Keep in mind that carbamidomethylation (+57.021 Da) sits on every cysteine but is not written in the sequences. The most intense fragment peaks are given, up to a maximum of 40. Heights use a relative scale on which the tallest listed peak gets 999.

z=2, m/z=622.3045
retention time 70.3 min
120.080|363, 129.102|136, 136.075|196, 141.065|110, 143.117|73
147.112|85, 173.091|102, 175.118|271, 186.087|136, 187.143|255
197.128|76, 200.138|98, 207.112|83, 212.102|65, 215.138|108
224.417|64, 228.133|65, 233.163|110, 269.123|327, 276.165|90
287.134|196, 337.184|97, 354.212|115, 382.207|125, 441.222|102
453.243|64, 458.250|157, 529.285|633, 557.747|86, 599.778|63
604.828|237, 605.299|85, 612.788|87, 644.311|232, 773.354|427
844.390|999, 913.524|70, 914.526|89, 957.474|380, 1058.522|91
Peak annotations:
175.118,y1
458.250,y3
529.285,y4
644.311,y5
773.354,y6
844.390,y7
957.474,y8
1058.522,y9
186.087,b3
287.134,b4
441.222,y3-NH3
269.123,b4-H2O
382.207,b5-H2O
453.243,b6-H2O
173.091,int. AT
187.143,int. TL-CO
197.128,int. TL-H2O
215.138,int. TL
Putative peptide: GGATLAEDAPWR, 0.99
Formula: C54H82N16O18
Theoretical neutral mass: 1242.5993 Da
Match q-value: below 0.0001
Stretches of unproven order: G1-A3, P10-W11

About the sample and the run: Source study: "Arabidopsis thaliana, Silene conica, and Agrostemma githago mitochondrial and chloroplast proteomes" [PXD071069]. Percoll-gradient chloroplasts from rosette leaves; lysis with PreOmics iST buffer, S-trap trypsin digestion; nanoLC (EASY-nLC 1200, Aurora 25 cm C18, 160 min gradient) on Q Exactive HF, positive ESI, data-dependent top-12 MS/MS; label-free quantification. Experimental condition: organism: Arabidopsis thaliana; strain: Col-0; material: purified chloroplasts from rosette leaves; time: about 9 weeks after sowing; medium: potting mix, short day (10 h light); extract: PreOmics iST lysis, S-trap tryptic digest. Digestion: trypsin. Spectra were acquired by HCD fragmentation; the instrument was Q Exactive HF.